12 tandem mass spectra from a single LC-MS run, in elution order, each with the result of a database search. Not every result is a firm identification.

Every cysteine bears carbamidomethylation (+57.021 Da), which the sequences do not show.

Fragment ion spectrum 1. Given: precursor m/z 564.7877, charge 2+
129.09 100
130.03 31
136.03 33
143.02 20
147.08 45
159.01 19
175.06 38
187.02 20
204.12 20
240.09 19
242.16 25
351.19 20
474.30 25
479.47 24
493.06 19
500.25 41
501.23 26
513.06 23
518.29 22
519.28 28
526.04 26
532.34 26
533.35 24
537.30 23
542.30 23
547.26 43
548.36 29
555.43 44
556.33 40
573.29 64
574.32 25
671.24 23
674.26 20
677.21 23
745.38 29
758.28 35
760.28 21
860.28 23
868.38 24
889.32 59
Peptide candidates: unassigned
Measured neutral mass: 1127.561 Da

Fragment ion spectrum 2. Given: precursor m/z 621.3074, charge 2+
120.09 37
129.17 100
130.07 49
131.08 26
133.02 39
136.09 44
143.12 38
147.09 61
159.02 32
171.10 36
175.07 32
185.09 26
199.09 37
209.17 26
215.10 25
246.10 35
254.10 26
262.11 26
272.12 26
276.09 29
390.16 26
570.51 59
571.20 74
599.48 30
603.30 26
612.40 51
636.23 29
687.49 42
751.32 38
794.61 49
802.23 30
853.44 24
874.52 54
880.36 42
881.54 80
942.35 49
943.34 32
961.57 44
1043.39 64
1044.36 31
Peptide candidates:
* TPYEDVFKDK | 99%
Measured neutral mass: 1240.600 Da | Residues the ladder does not order: V6-F7
Interpreted peaks: y9(2+) at 571.20, y8 at 1043.39, y1 at 147.09, precursor-H2O(2+) at 612.40, immonium Y at 136.09, y7 at 880.36, y6 at 751.32, b2 at 199.09, immonium F at 120.09, a2 at 171.10, y8 M+1 at 1044.36, y5 at 636.23, y2 at 262.11, y3 at 390.16

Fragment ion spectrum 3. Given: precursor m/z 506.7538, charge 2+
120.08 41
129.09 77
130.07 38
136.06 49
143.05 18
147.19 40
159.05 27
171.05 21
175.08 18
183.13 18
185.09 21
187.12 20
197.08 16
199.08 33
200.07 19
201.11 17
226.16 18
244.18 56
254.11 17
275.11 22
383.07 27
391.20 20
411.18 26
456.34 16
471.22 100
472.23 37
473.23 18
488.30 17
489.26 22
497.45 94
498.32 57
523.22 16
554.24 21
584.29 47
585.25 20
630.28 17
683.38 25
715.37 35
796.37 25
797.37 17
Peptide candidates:
* ESEIYFPK | 90%
Species: Exaiptasia diaphana | Measured neutral mass: 1011.493 Da | Residues the ladder does not order: E1-S2, E3-I4
Interpreted peaks: precursor-H2O(2+) at 497.45, y1-H2O at 129.09, y2 at 244.18, immonium Y at 136.06, immonium F at 120.08, y1 at 147.19, b2-H2O at 199.08, y6 at 796.37, y4 at 554.24, y3 at 391.20, y2-H2O at 226.16

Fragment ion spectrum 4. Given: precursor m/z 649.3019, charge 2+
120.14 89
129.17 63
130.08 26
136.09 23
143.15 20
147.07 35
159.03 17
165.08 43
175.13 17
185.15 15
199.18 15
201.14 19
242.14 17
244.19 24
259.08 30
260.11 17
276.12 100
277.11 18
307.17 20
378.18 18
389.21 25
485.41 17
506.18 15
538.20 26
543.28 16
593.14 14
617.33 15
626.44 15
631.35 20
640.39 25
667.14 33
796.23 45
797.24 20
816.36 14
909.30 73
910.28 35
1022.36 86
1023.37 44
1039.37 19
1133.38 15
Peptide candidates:
* FQIIEECACK | 99%
Species: Exaiptasia diaphana | Measured neutral mass: 1296.589 Da | Residues the ladder does not order: F1-Q2
Interpreted peaks: b2 at 276.12, y8 at 1022.36, y7 at 909.30, y1-H2O at 129.17, y6 at 796.23, y8 M+1 at 1023.37, y7 M+1 at 910.28, y1 at 147.07, y5 at 667.14, b2-NH3 at 259.08, y4 at 538.20, b3 at 389.21, precursor-H2O(2+) at 640.39, y2 at 307.17, b5 at 631.35, y6 M+1 at 797.24, y3 at 378.18, b9-H2O or y9-NH3 at 1133.38

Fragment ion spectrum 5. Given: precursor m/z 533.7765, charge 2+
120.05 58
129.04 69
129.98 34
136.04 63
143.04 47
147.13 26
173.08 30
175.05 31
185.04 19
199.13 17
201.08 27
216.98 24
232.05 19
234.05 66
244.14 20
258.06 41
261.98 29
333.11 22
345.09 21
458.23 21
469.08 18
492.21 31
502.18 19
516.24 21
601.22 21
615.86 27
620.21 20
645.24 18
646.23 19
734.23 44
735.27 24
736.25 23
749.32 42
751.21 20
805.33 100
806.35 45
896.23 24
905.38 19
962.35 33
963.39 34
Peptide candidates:
* NFANQFLGR | 98%
Species: Exaiptasia diaphana | Measured neutral mass: 1065.538 Da | Residues the ladder does not order: N1-F2
Interpreted peaks: y7 at 805.33, a2 at 234.05, immonium F at 120.05, y7 M+1 at 806.35, y6 at 734.23, y4 at 492.21, y1 at 175.05, b2 at 261.98, y6 M+1 at 735.27, b3 at 333.11, y3 at 345.09, y5 at 620.21, b2-H2O at 244.14, y2 at 232.05

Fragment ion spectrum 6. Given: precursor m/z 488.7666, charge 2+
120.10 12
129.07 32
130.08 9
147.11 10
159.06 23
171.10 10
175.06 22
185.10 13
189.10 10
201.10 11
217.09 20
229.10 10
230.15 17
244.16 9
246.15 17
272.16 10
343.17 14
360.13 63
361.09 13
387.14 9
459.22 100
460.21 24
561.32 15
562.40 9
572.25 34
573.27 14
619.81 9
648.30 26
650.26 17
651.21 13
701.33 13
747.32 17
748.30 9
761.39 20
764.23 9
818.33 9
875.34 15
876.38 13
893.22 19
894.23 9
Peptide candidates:
* TGAWFLGPK | 90%
Measured neutral mass: 975.519 Da | Residues the ladder does not order: F5-G7
Interpreted peaks: y1-H2O at 129.07, b3 at 230.15, y6 at 747.32, y5 at 561.32, y8 at 875.34, immonium F at 120.10, y1 at 147.11, y7 at 818.33, y2 at 244.16, y6 M+1 at 748.30

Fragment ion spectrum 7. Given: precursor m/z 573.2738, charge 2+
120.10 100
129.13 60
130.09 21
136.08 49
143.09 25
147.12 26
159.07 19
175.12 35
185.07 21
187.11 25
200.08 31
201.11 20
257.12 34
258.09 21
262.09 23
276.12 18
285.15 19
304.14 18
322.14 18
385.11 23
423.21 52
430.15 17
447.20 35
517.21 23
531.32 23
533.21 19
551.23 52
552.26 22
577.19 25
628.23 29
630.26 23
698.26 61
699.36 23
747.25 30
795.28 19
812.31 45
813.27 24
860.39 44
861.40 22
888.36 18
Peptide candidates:
* EGFNFQTFR | 99%
Species: Exaiptasia diaphana | Measured neutral mass: 1144.533 Da | Residues the ladder does not order: E1-G2
Interpreted peaks: immonium F at 120.10, y5 at 698.26, y3 at 423.21, y4 at 551.23, y6 at 812.31, y1 at 175.12, b5-H2O at 577.19, b2 at 187.11, y6 M+1 at 813.27, y5 M+1 at 699.36, y4 M+1 at 552.26, a2 at 159.07, y4-H2O at 533.21, y2 at 322.14, y4(2+) at 276.12, y2-H2O at 304.14, b4-H2O at 430.15

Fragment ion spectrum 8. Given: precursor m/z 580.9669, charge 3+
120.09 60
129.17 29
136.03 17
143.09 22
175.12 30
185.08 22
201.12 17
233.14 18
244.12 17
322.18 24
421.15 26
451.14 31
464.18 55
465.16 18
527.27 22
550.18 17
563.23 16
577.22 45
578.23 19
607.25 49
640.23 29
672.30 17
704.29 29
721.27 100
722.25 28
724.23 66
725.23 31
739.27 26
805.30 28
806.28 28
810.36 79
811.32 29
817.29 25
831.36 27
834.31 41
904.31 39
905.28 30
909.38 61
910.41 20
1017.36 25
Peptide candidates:
* AAEKEFEVIFLSSDR | 98%
Species: Exaiptasia diaphana | Measured neutral mass: 1739.879 Da | Residues the ladder does not order: E3-E5, F6-E7, S12-D14
Interpreted peaks: y6 at 724.23, immonium F at 120.09, y4 at 464.18, y10(2+) at 607.25, y5 at 577.22, b8 at 904.31, y6 M+1 at 725.23, y1 at 175.12, b7 at 805.30, b9 at 1017.36, b2 at 143.09, y5 M+1 at 578.23, y4 M+1 at 465.16, a3 at 244.12

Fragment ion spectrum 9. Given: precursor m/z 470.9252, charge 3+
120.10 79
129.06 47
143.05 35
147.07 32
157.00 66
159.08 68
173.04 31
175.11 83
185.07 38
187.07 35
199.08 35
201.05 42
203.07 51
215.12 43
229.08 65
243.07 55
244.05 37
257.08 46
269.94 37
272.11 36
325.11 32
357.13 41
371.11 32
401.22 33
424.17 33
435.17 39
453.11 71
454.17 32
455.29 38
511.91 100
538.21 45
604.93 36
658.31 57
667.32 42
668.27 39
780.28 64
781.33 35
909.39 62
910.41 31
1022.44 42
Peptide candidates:
* SDSVLELEHLLR | 99%
Species: Exaiptasia diaphana | Measured neutral mass: 1409.754 Da | Residues the ladder does not order: S1-D2, S3-V4
Interpreted peaks: y8(2+) at 511.91, y1 at 175.11, y1-H2O at 157.00, y6 at 780.28, y7 at 909.39, b2 at 203.07, y4 at 538.21, y5 at 667.32, y8 at 1022.44, y7(2+) at 455.29, y10(2+) at 604.93, y6 M+1 at 781.33, y3 at 401.22, y7 M+1 at 910.41

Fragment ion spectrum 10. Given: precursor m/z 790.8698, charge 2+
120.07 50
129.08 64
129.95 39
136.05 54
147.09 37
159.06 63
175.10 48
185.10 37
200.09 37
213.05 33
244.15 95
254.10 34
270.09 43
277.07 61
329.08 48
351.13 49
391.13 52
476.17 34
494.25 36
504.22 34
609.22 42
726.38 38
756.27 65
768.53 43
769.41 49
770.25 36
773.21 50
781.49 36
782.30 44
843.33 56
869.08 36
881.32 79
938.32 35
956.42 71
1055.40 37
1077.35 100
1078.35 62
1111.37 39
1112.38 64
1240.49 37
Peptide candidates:
* ENLHDMTYTLDTK | 65%
* something else | 35%
Measured neutral mass: 1579.725 Da
Interpreted peaks: b2 at 244.15, y1-H2O at 129.08, immonium Y at 136.05, a3 at 329.08, precursor-H2O(2+) at 782.30, b5 at 609.22, y12(2+) at 726.38, y1 at 147.09, b4 at 494.25, y4 at 476.17

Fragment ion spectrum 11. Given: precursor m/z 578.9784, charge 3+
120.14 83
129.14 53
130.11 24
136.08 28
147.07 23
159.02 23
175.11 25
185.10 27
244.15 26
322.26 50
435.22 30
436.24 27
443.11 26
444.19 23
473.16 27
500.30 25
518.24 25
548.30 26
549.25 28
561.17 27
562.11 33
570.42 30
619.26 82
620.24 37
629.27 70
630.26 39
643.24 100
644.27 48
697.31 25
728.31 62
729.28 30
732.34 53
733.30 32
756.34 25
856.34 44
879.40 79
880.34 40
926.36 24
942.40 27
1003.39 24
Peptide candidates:
* KLEEEVQFLTEELK | 99%
Species: Exaiptasia diaphana | Measured neutral mass: 1733.913 Da | Residues the ladder does not order: K1-E4, E11-L13
Interpreted peaks: immonium F at 120.14, y5 at 619.26, y7 at 879.40, b5 at 629.27, b6 at 728.31, y6 at 732.34, b7 at 856.34, y7 M+1 at 880.34, y5 M+1 at 620.24, y6 M+1 at 733.30, b6 M+1 at 729.28, y4 at 518.24, b4 at 500.30, b8 at 1003.39, y1 at 147.07

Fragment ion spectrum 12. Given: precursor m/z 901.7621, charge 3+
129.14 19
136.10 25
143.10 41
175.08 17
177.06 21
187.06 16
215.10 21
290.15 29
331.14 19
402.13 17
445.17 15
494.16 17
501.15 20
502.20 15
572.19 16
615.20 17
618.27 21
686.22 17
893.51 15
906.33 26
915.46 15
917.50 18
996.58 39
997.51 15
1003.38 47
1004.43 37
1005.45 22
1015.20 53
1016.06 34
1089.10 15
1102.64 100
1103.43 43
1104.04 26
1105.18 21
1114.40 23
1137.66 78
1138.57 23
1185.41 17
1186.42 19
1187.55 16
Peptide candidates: not identified
Measured neutral mass: 2702.264 Da

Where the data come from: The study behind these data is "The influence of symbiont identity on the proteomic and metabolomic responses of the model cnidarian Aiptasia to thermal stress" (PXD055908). Species sampled: Exaiptasia diaphana. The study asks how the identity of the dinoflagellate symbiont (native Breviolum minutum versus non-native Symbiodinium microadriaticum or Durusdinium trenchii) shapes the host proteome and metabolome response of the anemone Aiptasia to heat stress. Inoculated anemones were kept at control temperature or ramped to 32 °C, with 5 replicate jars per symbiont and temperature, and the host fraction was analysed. The sample: material: host tissue fraction (symbionts removed). Enzymatic digestion was performed using trypsin. Acquired on Orbitrap Fusion Lumos with HCD. Fragments were measured at unit resolution, so match them within 0.5 m/z.